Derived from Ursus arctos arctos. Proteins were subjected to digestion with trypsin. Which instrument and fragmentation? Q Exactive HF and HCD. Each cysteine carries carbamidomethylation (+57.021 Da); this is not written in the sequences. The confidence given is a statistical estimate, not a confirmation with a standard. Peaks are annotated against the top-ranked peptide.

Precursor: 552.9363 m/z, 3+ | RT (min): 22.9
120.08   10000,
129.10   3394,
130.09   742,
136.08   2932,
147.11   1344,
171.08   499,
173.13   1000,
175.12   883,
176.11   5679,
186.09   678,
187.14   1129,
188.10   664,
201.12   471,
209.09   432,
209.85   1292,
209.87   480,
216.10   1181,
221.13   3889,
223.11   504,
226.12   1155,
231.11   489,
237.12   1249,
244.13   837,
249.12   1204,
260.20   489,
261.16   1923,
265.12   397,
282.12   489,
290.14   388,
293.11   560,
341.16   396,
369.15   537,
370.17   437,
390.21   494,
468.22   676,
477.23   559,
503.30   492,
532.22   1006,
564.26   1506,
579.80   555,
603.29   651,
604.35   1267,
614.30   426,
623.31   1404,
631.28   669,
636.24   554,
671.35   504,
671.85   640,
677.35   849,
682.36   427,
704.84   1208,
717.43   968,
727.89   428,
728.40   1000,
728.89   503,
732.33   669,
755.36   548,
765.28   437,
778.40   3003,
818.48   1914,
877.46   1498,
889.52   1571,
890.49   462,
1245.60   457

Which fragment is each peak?
120.08 F immonium, 221.13 a2, 129.10 y1-H2O, 778.40 y7, 136.08 Y immonium, 261.16 y2, 564.26 y5, 877.46 y8, 623.31 y12++, 147.11 y1, 237.12 internal TY-CO, 704.84 y13++, 249.12 b2, 173.13 internal VT-CO, 677.35 y6, 244.13 y2-NH3, 130.09 y1-NH3, 477.23 y4, 579.80 y11++, 755.36 y14++, 369.15 internal SSGH, 282.12 internal SGH, 231.11 b2-H2O, 201.12 internal VT, 1245.60 y12, 614.30 y12-H2O++, 265.12 internal TY

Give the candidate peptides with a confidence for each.
FTYSSGHVTLSSENK
Posterior probability: 99%